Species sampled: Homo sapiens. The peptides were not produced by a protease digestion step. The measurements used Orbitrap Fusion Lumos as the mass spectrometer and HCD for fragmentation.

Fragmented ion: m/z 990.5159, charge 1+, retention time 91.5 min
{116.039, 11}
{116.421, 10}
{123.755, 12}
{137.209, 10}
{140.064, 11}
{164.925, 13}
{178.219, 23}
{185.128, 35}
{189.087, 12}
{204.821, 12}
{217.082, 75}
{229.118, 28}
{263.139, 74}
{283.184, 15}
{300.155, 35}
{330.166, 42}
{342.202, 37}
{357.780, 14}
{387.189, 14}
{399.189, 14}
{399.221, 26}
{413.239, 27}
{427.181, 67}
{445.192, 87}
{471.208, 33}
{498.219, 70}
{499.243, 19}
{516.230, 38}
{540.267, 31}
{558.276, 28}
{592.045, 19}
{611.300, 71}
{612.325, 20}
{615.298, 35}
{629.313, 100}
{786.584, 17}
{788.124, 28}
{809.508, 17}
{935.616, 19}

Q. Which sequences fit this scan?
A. SELDLAVPF (prob. 0.99)

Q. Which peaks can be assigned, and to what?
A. 263.139 (y2), 217.082 (b2), 330.166 (b3), 445.192 (b4), 558.276 (b5), 629.313 (b6), 427.181 (b4-H2O), 540.267 (b5-H2O), 611.300 (b6-H2O), 189.087 (a2), 185.128 (internal-LA), 229.118 (internal-LD), 300.155 (internal-DLA), 342.202 (internal-LDL), 399.221 (internal-DLAV), 413.239 (internal-LDLA)

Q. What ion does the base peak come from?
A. You are looking at b6 at m/z 629.313, which corresponds to the first 6 residues (SELDLA), charge 1+.